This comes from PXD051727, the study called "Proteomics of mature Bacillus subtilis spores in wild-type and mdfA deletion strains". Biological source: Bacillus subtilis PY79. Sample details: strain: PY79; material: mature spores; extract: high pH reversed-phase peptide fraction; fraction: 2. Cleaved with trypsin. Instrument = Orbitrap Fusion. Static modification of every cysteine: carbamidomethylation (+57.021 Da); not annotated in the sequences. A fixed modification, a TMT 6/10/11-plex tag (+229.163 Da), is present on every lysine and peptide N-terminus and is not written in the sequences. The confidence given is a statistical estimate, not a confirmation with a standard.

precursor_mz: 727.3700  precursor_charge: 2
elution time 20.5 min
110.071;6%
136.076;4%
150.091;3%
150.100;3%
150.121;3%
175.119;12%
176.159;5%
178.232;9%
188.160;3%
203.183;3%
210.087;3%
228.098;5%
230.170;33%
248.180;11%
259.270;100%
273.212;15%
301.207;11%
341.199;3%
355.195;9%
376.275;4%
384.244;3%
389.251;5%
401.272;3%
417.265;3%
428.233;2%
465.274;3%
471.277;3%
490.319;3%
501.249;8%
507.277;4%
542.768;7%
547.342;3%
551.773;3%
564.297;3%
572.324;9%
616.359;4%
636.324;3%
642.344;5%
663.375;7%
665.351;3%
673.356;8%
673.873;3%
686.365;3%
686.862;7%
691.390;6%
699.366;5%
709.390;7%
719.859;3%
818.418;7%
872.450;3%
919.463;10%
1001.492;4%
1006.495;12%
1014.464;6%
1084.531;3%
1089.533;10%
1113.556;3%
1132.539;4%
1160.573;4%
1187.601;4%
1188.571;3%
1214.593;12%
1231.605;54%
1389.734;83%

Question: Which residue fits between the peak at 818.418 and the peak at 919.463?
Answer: Gap 101.045: threonine (T), residue mass 101.048.

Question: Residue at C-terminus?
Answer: Residue: arginine (R).

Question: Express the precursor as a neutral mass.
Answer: Using (m/z − 1.00728) × 2, the mass is 1452.725 Da.

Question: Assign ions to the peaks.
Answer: 175.12 [y1]; 389.25 [y3]; 818.42 [y6]; 919.46 [y7]; 1006.50 [y8]; 301.21 [b1]; 636.32 [b4]; 1089.53 [y9-CH4SO]; 384.24 [b2-CH4SO]; 471.28 [b3-CH4SO]; 572.32 [b4-CH4SO]; 872.45 [b6-CH4SO]; 1001.49 [b7-CH4SO]; 273.21 [a1]; 507.28 [a3]; 110.07 [immonium H]; 136.08 [immonium Y]; 230.17 [tag ion]

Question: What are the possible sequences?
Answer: AM[Oxidation]STHYETLR
Confidence: firm, 99%
Runners-up: none